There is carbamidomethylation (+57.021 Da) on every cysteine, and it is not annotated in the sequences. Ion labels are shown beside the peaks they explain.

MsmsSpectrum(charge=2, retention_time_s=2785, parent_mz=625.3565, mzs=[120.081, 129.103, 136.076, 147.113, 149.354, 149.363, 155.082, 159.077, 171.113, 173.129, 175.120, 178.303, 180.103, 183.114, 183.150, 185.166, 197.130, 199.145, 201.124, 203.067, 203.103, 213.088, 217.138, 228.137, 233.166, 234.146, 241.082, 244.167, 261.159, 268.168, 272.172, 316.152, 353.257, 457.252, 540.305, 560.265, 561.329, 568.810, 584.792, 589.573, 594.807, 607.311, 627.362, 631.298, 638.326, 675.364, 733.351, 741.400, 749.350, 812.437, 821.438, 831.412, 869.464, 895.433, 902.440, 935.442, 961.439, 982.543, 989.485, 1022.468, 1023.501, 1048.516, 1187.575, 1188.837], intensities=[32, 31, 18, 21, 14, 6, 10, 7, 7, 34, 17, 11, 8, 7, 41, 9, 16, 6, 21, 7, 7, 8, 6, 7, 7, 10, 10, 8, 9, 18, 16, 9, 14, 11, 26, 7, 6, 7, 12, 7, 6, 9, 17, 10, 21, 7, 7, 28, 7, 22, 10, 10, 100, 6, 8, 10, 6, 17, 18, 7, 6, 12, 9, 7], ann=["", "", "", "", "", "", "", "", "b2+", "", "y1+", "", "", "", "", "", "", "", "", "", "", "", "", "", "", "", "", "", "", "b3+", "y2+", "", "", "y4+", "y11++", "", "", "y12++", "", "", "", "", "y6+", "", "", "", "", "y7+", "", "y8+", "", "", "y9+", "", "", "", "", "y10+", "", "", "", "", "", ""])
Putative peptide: LGPIGANGLANPR, probability 99%
Molecular formula: C54H92N18O16 | Precursor error: +3.7 ppm | Bonds covered: 10 of 12 | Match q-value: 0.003 | Observed mass: 1248.698 Da | Specificity: one end was not made by the enzyme

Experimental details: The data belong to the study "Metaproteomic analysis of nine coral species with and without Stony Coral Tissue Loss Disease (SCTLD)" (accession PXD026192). Recorded for this sample: organism: Diploria labyrinthiformis; material: coral nubbin (tissue with skeleton). Protein cleavage by trypsin. The mass spectrometer was Orbitrap Fusion Lumos.